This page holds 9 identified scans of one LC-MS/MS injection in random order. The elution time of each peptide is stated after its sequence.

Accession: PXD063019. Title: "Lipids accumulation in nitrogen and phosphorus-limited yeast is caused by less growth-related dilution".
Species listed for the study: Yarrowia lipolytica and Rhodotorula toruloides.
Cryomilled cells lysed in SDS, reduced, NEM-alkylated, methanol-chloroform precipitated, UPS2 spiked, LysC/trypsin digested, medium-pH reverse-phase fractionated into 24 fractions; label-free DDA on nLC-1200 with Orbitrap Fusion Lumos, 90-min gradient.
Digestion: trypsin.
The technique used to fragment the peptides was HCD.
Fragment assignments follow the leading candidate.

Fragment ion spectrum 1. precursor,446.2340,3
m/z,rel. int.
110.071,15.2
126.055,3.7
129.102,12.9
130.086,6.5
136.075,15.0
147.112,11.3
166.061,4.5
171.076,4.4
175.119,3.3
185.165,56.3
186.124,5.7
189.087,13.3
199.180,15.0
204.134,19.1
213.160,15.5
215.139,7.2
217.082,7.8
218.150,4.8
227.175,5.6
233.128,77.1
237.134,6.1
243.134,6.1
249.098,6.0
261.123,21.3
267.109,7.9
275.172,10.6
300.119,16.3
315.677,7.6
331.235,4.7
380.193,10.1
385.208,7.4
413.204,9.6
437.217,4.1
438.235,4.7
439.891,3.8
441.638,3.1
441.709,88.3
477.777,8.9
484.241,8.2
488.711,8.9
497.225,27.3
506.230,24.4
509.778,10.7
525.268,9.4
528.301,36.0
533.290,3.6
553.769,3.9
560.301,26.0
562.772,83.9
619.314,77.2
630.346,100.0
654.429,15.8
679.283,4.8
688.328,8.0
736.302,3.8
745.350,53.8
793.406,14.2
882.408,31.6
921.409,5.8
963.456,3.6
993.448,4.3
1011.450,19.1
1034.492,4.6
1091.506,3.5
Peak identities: y1 = 147.112; y2 = 204.134; y3 = 275.172; y4 = 438.235; y5 = 525.268; y6 = 688.328; y7 = 745.350; y8 = 882.408; y8++ = 441.709; y9 = 1011.450; y9++ = 506.230; y10++ = 562.772; y11++ = 619.314; b2 = 213.160; y1-H2O = 129.102; y1-NH3 = 130.086; y2-H2O = 186.124; y9-H2O = 993.448; y9-H2O++ = 497.225; y10-H2O++ = 553.769; a2 = 185.165; internal-LI-CO = 199.180; internal-IE-CO = 215.139; internal-LI = 227.175; internal-IE = 243.134; internal-EH-H2O = 249.098; internal-EH = 267.109; internal-IEH = 380.193; internal-IEHG = 437.217; imm(H) = 110.071; imm(Y) = 136.075
Ranking:
  VLIEHGYSYAGK 99%
Recorded at 34.2 min

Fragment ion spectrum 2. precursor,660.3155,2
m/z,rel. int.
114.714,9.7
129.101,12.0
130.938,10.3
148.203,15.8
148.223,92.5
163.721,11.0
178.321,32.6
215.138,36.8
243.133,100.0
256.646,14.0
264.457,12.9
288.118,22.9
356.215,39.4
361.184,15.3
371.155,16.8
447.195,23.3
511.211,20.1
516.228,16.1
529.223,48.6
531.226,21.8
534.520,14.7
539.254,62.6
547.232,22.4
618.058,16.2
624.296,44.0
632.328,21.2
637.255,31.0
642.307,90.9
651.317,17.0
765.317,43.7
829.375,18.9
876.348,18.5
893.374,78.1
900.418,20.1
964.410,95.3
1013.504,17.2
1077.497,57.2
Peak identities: y3 = 361.184; y5 = 637.255; y6 = 765.317; y7 = 893.374; y7++ = 447.195; y8 = 964.410; y9 = 1077.497; y9++ = 539.254; b2 = 243.133; b3 = 356.215; y7-CH4SO = 829.375; y7-NH3 = 876.348; y8-CH4SO = 900.418; y9-CH4SO = 1013.504; a2 = 215.138; p-H2O++ = 651.317
Ranking:
  LELAQQM[Oxidation]EADR 99%
Recorded at 30.9 min

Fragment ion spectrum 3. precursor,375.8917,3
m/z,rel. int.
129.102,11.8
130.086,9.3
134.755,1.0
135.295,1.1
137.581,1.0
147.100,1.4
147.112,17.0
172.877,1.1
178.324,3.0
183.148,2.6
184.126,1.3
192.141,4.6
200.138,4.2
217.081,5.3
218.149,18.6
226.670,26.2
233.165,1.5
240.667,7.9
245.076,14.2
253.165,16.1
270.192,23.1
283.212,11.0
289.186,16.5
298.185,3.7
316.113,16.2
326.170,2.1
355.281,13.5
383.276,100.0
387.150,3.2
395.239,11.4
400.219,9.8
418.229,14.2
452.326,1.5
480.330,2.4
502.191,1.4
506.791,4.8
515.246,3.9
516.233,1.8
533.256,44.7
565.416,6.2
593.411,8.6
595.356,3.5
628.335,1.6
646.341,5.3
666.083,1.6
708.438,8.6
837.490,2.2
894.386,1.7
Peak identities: y1 = 147.112; y2 = 218.149; y3 = 289.186; y4 = 418.229; y5 = 533.256; y6 = 646.341; y9++ = 506.791; b2 = 270.192; b3 = 383.276; b3++ = 192.141; b4 = 480.330; b4++ = 240.667; b5 = 593.411; b6 = 708.438; y1-H2O = 129.102; y1-NH3 = 130.086; y2-H2O = 200.138; y4-H2O = 400.219; y5-H2O = 515.246; y5-NH3 = 516.233; b2-NH3 = 253.165; a3 = 355.281; a5 = 565.416; internal-DE-CO = 217.081; internal-DE = 245.076; internal-DEA = 316.113; internal-PLD = 326.170; internal-DEAA = 387.150
Ranking:
  IRLPLDEAAK 99%
Recorded at 47.2 min

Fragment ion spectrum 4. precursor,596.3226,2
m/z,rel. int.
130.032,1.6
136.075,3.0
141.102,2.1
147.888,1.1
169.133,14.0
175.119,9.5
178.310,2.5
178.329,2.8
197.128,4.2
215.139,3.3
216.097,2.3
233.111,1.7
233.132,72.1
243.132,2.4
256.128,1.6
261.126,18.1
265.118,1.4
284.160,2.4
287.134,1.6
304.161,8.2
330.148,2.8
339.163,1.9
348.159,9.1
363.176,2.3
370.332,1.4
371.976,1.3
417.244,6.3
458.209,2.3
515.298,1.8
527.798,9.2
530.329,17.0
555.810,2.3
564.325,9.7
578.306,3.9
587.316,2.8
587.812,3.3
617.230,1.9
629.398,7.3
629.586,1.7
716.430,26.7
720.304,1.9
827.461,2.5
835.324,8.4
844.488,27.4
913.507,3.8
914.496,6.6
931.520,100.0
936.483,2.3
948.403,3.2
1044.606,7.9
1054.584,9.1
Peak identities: y1 = 175.119; y2 = 304.161; y3 = 417.244; y4 = 530.329; y5 = 629.398; y6 = 716.430; y7 = 844.488; y8 = 931.520; y9 = 1044.606; b2 = 261.126; b3 = 348.159; y2-NH3 = 287.134; y7-NH3 = 827.461; y8-H2O = 913.507; y8-NH3 = 914.496; b2-CH4SO = 197.128; b3-CH4SO = 284.160; b3-H2O = 330.148; b4-H2O = 458.209; a2 = 233.132; p-CH4SO++ = 564.325; p-H2O++ = 587.316; p-NH3++ = 587.812; internal-IE-CO = 215.139; internal-SQ = 216.097; internal-IE = 243.132
Ranking:
  M[Oxidation]ISQSVLIER 99%
Recorded at 44.2 min

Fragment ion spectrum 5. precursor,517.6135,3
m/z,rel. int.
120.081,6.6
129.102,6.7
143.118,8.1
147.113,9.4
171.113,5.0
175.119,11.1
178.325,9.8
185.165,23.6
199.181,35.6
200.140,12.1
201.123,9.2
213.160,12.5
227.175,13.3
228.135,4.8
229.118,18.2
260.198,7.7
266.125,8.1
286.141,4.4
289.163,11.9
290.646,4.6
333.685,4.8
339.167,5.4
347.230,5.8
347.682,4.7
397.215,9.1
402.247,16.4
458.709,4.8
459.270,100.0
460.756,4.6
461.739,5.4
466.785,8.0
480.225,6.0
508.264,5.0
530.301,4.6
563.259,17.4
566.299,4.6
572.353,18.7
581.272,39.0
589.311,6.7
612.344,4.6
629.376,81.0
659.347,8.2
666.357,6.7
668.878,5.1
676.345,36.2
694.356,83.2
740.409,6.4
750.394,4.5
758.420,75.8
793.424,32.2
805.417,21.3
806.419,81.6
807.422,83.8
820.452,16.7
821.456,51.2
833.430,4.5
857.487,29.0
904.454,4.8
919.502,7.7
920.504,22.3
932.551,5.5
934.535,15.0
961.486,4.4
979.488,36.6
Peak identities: y1 = 175.119; y2 = 289.163; y3 = 402.247; y4 = 459.270; y5 = 572.353; y6 = 629.376; y7 = 758.420; y8 = 857.487; b2 = 266.125; b4 = 480.225; b5 = 581.272; b6 = 694.356; b6++ = 347.682; b7 = 793.424; b7++ = 397.215; b8++ = 461.739; b9 = 979.488; y6-NH3 = 612.344; y7-H2O = 740.409; b5-H2O = 563.259; b6-H2O = 676.345; b6-NH3++ = 339.167; b8-H2O = 904.454; b9-H2O = 961.486; b11-H2O++ = 566.299; a6 = 666.357; internal-GI-CO = 143.118; internal-GI = 171.113; internal-IV-CO = 185.165; internal-QV-CO = 200.140; internal-VE-CO = 201.123; internal-IV = 213.160; internal-QV = 228.135; internal-VE = 229.118; internal-VEG = 286.141
Ranking:
  HQVDTIVEGIGLNR 95%
Recorded at 56.2 min

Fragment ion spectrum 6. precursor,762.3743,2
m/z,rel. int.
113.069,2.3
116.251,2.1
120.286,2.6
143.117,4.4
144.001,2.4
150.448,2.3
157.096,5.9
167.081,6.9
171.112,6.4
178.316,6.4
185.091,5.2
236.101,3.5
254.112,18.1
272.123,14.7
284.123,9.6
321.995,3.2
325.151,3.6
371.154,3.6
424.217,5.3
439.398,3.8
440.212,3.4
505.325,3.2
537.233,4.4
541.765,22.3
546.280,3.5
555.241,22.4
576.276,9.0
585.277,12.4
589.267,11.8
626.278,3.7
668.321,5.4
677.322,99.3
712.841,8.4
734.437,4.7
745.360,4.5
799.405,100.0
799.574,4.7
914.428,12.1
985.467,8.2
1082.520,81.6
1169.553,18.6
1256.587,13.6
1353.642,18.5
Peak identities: y6 = 589.267; y8 = 799.405; y9 = 914.428; y10 = 985.467; y11 = 1082.520; y11++ = 541.765; y12 = 1169.553; y12++ = 585.277; y13 = 1256.587; y14 = 1353.642; y14++ = 677.322; y15++ = 712.841; b2 = 171.112; y12-H2O++ = 576.276; y14-H2O++ = 668.321; b5-H2O = 424.217; a2 = 143.117; internal-PS-CO = 157.096; internal-PS-H2O = 167.081; internal-PS = 185.091; internal-PSS-H2O = 254.112; internal-PSS = 272.123; internal-PAD = 284.123; internal-SPAD = 371.154; internal-PSSPA = 440.212; internal-PSSPAD = 555.241
Ranking:
  VAPSSPADPLGGENGR 99%
Recorded at 38.7 min

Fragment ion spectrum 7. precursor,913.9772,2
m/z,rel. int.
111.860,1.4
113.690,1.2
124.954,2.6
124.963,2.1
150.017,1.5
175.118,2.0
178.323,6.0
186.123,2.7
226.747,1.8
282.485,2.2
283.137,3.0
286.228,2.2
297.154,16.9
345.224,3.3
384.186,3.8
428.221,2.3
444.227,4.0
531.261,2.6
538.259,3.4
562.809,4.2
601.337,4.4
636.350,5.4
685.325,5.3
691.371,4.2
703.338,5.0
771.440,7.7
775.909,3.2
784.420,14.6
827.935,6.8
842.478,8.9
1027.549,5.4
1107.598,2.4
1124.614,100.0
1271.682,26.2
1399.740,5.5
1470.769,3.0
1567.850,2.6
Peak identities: y1 = 175.118; y3 = 345.224; y6 = 601.337; y8 = 771.440; y9 = 842.478; y11 = 1027.549; y12 = 1124.614; y12++ = 562.809; y13 = 1271.682; y13++ = 636.350; y14 = 1399.740; y15 = 1470.769; y16 = 1567.850; y16++ = 784.420; y17++ = 827.935; b7 = 703.338; y12-NH3 = 1107.598; y16-NH3++ = 775.909; b6-H2O = 538.259; b7-H2O = 685.325; internal-PGQ = 283.137; internal-PAQ = 297.154; internal-SPAQ = 384.186
Ranking:
  TASPAQFPGQAGLGAQGIR 99%
Recorded at 55.3 min

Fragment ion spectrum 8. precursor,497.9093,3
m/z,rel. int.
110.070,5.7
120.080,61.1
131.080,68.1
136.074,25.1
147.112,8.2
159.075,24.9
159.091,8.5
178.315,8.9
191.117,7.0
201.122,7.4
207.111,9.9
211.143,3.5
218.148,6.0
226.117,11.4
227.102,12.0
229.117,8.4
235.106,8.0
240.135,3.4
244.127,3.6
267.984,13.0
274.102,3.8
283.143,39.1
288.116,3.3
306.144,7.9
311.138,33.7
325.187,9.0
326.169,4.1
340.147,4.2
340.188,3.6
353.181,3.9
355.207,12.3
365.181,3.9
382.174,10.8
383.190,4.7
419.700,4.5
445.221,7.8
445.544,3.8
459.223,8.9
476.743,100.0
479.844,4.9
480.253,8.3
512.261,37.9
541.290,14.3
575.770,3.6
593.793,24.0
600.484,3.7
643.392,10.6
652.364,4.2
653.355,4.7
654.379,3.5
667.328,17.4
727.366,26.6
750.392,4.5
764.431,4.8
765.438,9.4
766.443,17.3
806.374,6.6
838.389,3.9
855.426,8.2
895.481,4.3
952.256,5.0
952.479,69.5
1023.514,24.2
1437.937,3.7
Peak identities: y1 = 147.112; y2 = 218.148; y3 = 355.207; y4 = 541.290; y5 = 727.366; y6 = 855.426; y7 = 952.479; y7++ = 476.743; y8 = 1023.514; y8++ = 512.261; y9++ = 593.793; y10++ = 667.328; y10+++ = 445.221; b2 = 159.075; b3 = 306.144; y2-NH3 = 201.122; y6-NH3 = 838.389; y6-NH3++ = 419.700; a2 = 131.080; internal-YA-CO = 207.111; internal-PQ = 226.117; internal-YA = 235.106; internal-FY-CO = 283.143; internal-FY = 311.138; internal-AFY = 382.174; internal-PQWWHA = 806.374; imm(H) = 110.070; imm(F) = 120.080; imm(Y) = 136.074; imm(W) = 159.091
Ranking:
  SAFYAPQWWHAK 99%
Recorded at 61.7 min

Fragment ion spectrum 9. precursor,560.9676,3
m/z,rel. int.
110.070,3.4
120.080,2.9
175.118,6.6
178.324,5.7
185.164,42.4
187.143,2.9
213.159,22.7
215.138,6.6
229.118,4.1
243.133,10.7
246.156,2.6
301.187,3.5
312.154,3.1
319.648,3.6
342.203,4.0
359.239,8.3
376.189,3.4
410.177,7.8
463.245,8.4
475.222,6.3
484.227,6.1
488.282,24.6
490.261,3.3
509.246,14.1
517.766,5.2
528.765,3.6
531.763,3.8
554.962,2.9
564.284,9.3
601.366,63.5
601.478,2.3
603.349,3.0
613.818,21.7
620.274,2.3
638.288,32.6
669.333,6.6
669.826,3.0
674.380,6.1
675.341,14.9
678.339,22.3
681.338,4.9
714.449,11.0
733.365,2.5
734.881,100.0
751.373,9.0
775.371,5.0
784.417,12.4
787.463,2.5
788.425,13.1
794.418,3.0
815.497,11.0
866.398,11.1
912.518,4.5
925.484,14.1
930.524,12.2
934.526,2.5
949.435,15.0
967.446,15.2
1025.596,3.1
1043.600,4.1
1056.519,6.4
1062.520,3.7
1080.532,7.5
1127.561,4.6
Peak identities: y1 = 175.118; y2 = 246.156; y3 = 359.239; y4 = 488.282; y5 = 601.366; y5++ = 301.187; y6 = 714.449; y7 = 815.497; y8 = 930.524; y9 = 1043.600; b4 = 410.177; b5 = 509.246; b6 = 638.288; b6++ = 319.648; b7 = 751.373; b7++ = 376.189; b8 = 866.398; b9 = 967.446; b9++ = 484.227; b10 = 1080.532; y8-H2O = 912.518; y9-H2O = 1025.596; b6-H2O = 620.274; b7-H2O = 733.365; b9-H2O = 949.435; b9-H2O++ = 475.222; b10-H2O = 1062.520; b10-H2O++ = 531.763; p-H2O+++ = 554.962; internal-TI-CO = 187.143; internal-TI = 215.138; internal-VE = 229.118; internal-EL = 243.133; internal-VEL = 342.203; imm(H) = 110.070
Ranking:
  HTGNVELDTIIEIAR 99%
Recorded at 77.3 min